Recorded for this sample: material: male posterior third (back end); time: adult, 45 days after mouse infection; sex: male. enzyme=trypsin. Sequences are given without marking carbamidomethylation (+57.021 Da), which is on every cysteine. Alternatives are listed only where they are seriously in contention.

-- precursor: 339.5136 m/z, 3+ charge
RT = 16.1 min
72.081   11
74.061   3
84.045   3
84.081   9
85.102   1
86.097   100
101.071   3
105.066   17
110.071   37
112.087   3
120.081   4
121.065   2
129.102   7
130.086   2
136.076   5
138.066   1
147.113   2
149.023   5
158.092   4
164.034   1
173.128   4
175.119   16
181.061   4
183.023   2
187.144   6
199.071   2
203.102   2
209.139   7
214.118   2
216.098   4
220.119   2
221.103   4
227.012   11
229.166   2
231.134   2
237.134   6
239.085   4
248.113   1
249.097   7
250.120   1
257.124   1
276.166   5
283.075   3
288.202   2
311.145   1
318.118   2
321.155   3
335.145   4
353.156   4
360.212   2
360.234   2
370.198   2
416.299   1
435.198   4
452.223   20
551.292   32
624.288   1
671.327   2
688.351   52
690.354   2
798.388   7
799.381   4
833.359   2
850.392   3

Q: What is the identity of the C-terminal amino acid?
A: It is arginine (R).

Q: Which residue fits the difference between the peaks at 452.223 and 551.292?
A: The gap amounts to 99.069; the matching residue is valine (V) at residue mass 99.068.

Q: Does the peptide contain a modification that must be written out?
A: No, none to report.

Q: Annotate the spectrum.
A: y1 (175.119); y3 (452.223); y4 (551.292); y5 (688.351); y1-NH3 (158.092); y2-NH3 (321.155); y3-NH3 (435.198); y5-NH3 (671.327); y6-NH3 (799.381); a2 (173.128); internal-HV-CO (209.139); internal-VN (214.118); internal-SQ (216.098); internal-HV (237.134); internal-SQH-H2O (335.145); internal-SQH (353.156); immonium V (72.081); immonium Q-NH3 (84.045); immonium L/I (86.097); immonium Q (101.071); immonium H (110.071); immonium R-NH3 (112.087); immonium Y (136.076)

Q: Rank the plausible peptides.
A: {"ISQHVNYR": "near certain, 99%"}

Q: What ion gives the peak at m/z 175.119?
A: The signal at m/z 175.119 corresponds to y1, namely the last residue (R), charge 1+.

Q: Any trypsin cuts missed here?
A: Zero missed sites.